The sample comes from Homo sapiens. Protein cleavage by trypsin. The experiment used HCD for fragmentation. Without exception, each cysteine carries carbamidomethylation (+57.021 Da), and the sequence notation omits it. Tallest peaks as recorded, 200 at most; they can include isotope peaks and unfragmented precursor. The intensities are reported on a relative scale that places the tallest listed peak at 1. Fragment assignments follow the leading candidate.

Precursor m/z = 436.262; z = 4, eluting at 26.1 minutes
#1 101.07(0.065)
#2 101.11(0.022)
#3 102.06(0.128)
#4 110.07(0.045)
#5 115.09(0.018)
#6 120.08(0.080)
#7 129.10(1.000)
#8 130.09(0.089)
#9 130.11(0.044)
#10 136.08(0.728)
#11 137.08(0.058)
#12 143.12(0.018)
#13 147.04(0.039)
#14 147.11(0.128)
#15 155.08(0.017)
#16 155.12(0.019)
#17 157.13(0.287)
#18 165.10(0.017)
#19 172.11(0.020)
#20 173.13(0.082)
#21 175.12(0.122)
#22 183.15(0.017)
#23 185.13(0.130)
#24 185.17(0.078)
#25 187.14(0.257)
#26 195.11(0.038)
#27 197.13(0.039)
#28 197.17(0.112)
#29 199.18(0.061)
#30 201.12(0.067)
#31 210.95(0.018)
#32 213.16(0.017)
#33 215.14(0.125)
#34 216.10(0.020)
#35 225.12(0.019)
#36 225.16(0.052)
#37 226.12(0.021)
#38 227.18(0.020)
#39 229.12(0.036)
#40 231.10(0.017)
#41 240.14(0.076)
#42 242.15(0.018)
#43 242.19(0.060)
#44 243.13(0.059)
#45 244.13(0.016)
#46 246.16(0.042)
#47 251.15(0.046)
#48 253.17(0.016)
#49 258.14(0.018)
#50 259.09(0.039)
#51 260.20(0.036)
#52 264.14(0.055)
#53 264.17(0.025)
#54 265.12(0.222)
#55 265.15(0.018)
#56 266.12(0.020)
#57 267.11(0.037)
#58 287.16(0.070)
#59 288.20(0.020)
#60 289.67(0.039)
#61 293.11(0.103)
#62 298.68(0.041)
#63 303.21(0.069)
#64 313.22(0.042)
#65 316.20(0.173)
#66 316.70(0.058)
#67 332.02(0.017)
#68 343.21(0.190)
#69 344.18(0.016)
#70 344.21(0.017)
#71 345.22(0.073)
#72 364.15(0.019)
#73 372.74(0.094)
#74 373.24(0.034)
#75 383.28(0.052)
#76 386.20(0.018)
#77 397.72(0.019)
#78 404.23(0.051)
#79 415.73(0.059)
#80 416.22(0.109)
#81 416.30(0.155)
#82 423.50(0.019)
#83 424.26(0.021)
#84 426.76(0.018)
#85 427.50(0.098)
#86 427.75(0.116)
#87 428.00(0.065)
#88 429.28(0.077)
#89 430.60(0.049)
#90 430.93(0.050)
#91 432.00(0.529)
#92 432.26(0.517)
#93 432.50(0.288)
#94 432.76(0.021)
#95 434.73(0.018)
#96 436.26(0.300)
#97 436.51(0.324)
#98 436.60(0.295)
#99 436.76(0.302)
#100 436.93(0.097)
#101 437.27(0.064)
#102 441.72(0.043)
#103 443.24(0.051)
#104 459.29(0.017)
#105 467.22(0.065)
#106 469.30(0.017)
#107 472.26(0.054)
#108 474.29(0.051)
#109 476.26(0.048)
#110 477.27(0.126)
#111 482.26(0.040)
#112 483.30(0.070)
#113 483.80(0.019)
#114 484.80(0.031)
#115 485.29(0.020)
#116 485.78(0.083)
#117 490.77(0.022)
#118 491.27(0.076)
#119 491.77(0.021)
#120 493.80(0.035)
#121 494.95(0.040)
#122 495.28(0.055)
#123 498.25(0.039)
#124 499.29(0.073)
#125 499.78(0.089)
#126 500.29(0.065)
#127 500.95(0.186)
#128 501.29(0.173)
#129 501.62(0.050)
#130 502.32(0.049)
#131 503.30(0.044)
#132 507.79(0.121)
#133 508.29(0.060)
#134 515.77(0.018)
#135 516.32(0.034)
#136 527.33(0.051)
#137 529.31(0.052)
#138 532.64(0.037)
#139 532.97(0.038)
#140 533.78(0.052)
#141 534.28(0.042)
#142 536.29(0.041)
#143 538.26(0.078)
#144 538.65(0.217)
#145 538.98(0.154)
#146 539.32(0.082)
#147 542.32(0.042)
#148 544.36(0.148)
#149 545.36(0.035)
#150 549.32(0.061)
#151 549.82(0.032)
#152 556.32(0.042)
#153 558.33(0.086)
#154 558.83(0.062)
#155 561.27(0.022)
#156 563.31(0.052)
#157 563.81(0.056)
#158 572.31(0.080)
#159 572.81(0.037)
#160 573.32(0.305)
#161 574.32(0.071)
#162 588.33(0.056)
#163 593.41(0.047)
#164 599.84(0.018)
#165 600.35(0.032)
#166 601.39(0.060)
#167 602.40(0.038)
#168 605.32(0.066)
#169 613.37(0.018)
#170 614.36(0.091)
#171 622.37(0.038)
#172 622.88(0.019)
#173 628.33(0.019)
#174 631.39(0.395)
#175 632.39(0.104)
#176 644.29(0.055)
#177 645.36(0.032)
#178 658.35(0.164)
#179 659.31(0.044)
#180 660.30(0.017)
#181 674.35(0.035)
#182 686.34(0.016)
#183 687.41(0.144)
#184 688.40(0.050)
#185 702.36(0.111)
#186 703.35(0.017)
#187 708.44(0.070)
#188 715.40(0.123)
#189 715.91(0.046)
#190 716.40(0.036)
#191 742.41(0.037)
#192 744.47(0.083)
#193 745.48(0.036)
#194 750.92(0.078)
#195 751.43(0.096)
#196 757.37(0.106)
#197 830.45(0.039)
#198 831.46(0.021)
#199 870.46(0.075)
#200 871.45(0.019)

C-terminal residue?
Lysine (K).

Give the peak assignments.
y1 147.11; y2 303.21; y3 416.30; y4 544.36; y5 631.39; y5 2+ 316.20; y6 744.47; y6 2+ 372.74; y7 2+ 429.28; y8 2+ 493.80; y9 2+ 558.33; y10 2+ 622.37; y12 2+ 715.40; y12 3+ 477.27; y13 2+ 750.92; y13 3+ 500.95; y14 3+ 538.65; b2 242.19; b3 313.22; b5 499.29; b8 2+ 443.24; b9 2+ 499.78; b10 2+ 556.32; b11 2+ 599.84; b14 3+ 532.64; y1-H2O 129.10; y1-NH3 130.09; y4-NH3 527.33; y4-NH3 2+ 264.17; y5-H2O 613.37; y5-NH3 614.36; y8-H2O 2+ 484.80; y8-NH3 2+ 485.29; y9-H2O 2+ 549.32; y13-NH3 2+ 742.41; b2-NH3 225.16; b5-NH3 482.26; b9-H2O 2+ 490.77; b9-NH3 2+ 491.27; a1 101.11; parent-NH3 4+ 432.00; parent 4+ 436.26; int LAG 242.15; int AGEK 386.20; Q immonium 101.07; E immonium 102.06; y1-H2O isotope 130.11; y5 2+ isotope 316.70; y6 2+ isotope 373.24; parent-NH3 4+ isotope 432.26; parent-NH3 4+ 2nd isotope 432.50; parent-NH3 4+ 3rd isotope 432.76; parent 4+ isotope 436.51; parent 4+ 2nd isotope 436.76; b9-NH3 2+ isotope 491.77; b9 2+ isotope 500.29; y13 3+ isotope 501.29; y13 3+ 2nd isotope 501.62; y14 3+ isotope 538.98; y14 3+ 2nd isotope 539.32; y9-H2O 2+ isotope 549.82; y9 2+ isotope 558.83; y10 2+ isotope 622.88; y5 isotope 632.39; y12 2+ isotope 715.91; y6 isotope 745.48; y13 2+ isotope 751.43

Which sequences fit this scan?
#1 KLAGEKEELLSQIRK 99%
Looks chimeric with: LRLPLDKEPAR/3 at m/z 436.60, with y1 175.12; y2 246.16; y3 343.21; b3 383.28; y4 472.26; y5 600.35; b6 708.44